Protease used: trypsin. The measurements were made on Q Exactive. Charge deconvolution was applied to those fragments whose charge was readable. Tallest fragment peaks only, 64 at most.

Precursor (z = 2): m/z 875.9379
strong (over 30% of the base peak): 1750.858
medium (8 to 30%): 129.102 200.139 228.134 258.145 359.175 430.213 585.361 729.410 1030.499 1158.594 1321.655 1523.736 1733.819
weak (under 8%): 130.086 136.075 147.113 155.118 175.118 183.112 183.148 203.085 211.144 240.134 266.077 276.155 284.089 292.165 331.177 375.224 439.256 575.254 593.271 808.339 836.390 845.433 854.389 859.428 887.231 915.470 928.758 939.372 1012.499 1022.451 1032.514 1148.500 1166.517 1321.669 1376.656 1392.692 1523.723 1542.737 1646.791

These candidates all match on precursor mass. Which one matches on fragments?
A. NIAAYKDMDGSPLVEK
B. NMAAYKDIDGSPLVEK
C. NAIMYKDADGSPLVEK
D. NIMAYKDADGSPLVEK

D
b and y ions matched in the spectrum: 10 for A, 8 for B, 15 for C and 19 for D.

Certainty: 0.99
What each peak is:
1750.858 → precursor
200.139 → a2
228.134 → b2
1523.736 → y14
1030.499 → y10
1158.594 → y11
729.410 → y7
359.175 → b3
585.361 → y5
129.102 → y1-H2O
430.213 → b4
258.145 → y2-H2O
1392.692 → y13
375.224 → y3
276.155 → y2
147.113 → y1
1166.517 → b11
130.086 → y1-NH3
1022.451 → b9
915.470 → y9
836.390 → b7
136.075 → Imm-Y
593.271 → b5
1148.500 → b11-H2O
1321.669 → y12
575.254 → b5-H2O
292.165 → int(YK)
1376.656 → b13
439.256 → int(PLVE)
183.148 → int(PL-CO)
203.085 → int(MA)
1012.499 → y10-H2O
331.177 → a3
211.144 → int(PL)